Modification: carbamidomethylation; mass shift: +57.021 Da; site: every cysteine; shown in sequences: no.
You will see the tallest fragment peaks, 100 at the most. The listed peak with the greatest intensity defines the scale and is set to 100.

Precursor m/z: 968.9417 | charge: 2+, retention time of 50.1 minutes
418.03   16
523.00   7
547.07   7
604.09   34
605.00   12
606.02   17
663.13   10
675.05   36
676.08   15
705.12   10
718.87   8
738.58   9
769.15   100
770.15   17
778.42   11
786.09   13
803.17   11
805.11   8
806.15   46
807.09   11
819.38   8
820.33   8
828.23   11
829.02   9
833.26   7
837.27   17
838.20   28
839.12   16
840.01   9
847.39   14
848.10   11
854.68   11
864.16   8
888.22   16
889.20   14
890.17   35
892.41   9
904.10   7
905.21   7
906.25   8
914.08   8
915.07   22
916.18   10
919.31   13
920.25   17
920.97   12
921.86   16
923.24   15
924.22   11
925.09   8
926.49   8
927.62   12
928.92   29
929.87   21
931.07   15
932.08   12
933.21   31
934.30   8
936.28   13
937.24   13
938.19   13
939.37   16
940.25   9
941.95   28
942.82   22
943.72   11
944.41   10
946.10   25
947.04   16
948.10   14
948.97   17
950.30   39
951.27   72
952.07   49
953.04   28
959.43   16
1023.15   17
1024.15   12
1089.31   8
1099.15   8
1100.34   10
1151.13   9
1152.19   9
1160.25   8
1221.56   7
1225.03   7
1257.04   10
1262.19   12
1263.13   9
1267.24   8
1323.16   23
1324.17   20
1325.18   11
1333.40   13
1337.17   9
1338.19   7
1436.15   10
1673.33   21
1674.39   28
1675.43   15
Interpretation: IEEELGDQANYAGEGWR - 99%
Matched intensity: 14%
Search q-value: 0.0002
Observed mass: 1935.869 Da
Peak identities:
418.03: y3
547.07: y4
604.09: y5
675.05: y6
838.20: y7
1023.15: y9
718.87: y13++
786.09: b7
1333.40: b12
605.00: y5 isotope
676.08: y6 isotope
839.12: y7 isotope
1024.15: y9 isotope

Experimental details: The protein sample was treated with trypsin for digestion. These are CID spectra. Fragment masses are of low resolution, good to about 0.5 m/z.